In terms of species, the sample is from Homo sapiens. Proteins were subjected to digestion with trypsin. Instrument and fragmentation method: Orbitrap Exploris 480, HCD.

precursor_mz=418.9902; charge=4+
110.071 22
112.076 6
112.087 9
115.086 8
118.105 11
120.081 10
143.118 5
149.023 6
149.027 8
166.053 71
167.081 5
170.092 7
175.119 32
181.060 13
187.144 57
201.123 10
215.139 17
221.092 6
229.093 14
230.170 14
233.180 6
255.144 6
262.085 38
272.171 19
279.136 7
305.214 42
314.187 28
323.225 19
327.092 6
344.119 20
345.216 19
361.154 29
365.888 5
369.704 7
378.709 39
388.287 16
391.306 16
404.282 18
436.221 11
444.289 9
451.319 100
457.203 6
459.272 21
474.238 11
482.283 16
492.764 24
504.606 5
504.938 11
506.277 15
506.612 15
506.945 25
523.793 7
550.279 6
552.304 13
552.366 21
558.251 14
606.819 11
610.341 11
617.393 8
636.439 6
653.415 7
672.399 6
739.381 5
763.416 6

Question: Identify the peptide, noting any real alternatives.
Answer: (tmtpro)-RLDIN(deam)EGAARPR
Estimated probability: 99%

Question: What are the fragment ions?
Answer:
imm. R-NH3	112.087
y1	175.119
y2-NH3	255.144
y2	272.171
whole tag	305.214
y6(2+)	314.187
b3(2+)	345.216
y7-H2O(2+)	369.704
y7(2+)	378.709
y8(2+)	436.221
b5(2+)	459.272
y4-NH3	482.283
y9(2+)	492.764
b6(2+)	523.793
y10(2+)	550.279
b7(2+)	552.304
y11(2+)	606.819
y6-NH3	610.341
b3-NH3	672.399
y7-NH3	739.381